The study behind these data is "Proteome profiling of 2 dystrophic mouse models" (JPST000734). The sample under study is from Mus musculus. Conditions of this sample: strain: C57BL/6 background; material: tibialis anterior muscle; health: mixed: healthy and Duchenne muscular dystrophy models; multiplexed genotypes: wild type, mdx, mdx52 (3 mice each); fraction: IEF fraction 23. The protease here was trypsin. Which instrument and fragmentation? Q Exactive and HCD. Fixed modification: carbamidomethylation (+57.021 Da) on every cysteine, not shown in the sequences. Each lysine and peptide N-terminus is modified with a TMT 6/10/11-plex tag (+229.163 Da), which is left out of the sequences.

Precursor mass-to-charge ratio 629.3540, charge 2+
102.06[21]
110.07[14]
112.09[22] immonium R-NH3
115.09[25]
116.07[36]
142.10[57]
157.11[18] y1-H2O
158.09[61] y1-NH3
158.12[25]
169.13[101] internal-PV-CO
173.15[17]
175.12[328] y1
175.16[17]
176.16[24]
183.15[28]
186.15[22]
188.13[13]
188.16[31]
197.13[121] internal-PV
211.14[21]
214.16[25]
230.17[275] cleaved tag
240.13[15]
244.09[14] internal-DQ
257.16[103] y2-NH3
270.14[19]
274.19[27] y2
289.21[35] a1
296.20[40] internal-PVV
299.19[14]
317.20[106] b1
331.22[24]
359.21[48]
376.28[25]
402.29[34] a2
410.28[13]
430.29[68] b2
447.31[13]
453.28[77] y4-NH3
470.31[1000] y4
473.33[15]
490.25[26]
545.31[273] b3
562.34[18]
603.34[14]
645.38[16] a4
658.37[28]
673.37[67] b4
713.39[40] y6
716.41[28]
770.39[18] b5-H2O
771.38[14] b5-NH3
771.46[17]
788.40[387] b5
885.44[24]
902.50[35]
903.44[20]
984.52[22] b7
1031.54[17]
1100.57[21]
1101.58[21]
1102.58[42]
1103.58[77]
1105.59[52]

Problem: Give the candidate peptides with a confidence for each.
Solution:
1. SLDQDPVVR (99%)

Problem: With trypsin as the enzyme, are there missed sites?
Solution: No site was missed.

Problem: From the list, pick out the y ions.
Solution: y1, y2, y4 and y6.

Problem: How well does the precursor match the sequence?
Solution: The computed m/z is 629.3537; the error is therefore +0.5 ppm.